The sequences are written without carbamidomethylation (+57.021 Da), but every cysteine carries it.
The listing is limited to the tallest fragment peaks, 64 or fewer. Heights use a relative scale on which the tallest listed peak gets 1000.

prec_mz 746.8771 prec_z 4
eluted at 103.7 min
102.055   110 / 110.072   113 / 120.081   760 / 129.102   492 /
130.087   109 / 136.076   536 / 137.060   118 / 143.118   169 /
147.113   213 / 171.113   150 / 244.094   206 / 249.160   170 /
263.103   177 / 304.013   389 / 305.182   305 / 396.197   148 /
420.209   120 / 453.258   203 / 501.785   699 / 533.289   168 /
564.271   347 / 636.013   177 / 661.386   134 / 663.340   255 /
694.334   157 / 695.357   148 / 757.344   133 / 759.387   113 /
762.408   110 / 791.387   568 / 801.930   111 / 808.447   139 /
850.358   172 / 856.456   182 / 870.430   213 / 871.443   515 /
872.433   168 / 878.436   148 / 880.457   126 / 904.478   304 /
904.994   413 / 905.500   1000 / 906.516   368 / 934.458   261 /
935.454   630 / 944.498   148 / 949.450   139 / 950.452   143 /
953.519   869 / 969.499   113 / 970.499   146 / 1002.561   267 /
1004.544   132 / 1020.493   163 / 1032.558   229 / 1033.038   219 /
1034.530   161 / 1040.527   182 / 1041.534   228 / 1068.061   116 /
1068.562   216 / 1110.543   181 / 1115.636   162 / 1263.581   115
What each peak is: imm. E 102.055; imm. F 120.081; y1-18 129.102; y1-17 130.087; int(GI-28) 143.118; y1 147.113; int(GI) 171.113; int(NE) 244.094; b2 263.103; y3 305.182; y4 420.209; y8^2+ 453.258; y9^2+ 501.785; y5 533.289; y17^3+ 636.013; y6 661.386; int(PPRPMD) 694.334; y7 808.447; b8 850.358; y15^2+ 856.456; y16^2+ 904.994; y8 905.500; y17-18^2+ 944.498; y17^2+ 953.519; y9 1002.561; y19^2+ 1032.558; y20^2+ 1068.061; y20^2+ 13C 1068.562; y10 1115.636
Candidate peptides:
1. FN[Deamidated]SSGINEAGTPPPRPMDIPPFKIDGTK | 95%
Calculated monoisotopic mass: 2983.4750 Da
Precursor error: +1.5 ppm
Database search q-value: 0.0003
Taxon: Helicobacter cinaedi
Order not fixed by the main ion series: F1-N2, S3-E8, G10-T11, P14-D18, G26-T27

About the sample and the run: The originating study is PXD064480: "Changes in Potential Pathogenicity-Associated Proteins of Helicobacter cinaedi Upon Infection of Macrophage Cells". This sample is of Helicobacter cinaedi CCUG 18818 = ATCC BAA-847 origin. Sample conditions: strain: ATCC BAA-847. Proteins were digested with trypsin. The peptides were measured on Q Exactive HF.